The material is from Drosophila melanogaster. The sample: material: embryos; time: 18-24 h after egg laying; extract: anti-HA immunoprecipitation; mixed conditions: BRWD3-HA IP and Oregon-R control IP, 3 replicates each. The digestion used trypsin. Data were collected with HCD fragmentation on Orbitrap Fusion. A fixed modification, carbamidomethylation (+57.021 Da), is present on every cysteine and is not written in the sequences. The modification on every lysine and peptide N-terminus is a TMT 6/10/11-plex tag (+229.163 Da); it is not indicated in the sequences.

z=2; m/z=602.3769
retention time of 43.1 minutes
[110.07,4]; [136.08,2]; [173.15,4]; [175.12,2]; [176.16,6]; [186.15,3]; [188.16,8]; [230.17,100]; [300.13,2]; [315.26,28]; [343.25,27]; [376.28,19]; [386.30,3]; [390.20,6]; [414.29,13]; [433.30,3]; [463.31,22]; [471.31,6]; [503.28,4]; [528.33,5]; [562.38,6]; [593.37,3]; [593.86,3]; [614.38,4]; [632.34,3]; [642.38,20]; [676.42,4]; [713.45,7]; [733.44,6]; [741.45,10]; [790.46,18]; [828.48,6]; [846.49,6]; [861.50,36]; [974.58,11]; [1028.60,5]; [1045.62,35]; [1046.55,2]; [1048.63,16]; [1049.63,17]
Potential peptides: {"IAGGNVSK": 0.99}
Molecular formula: C47[13C]8H96N12[15N]2O15
Calculated monoisotopic mass: 1202.7389 Da
Precursor error: +0.3 ppm
Intensity explained: 72%
Bond coverage: 7 of 7
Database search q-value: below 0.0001
Taxon: Drosophila melanogaster
Stretches of unproven order: none
Ion assignments: 230.17 [tag ion]; 861.50 [y7]; 315.26 [a1]; 343.25 [b1]; 463.31 [y2]; 642.38 [b5]; 376.28 [y1]; 790.46 [y6]; 414.29 [b2]; 741.45 [b6]; 713.45 [a6]; 471.31 [b3]; 562.38 [y3]; 733.44 [y5]; 828.48 [b7]; 528.33 [b4]; 614.38 [a5]; 676.42 [y4]; 386.30 [a2]; 593.37 [prec-H2O++]; 593.86 [prec-NH3++]; 300.13 [int. AGGN]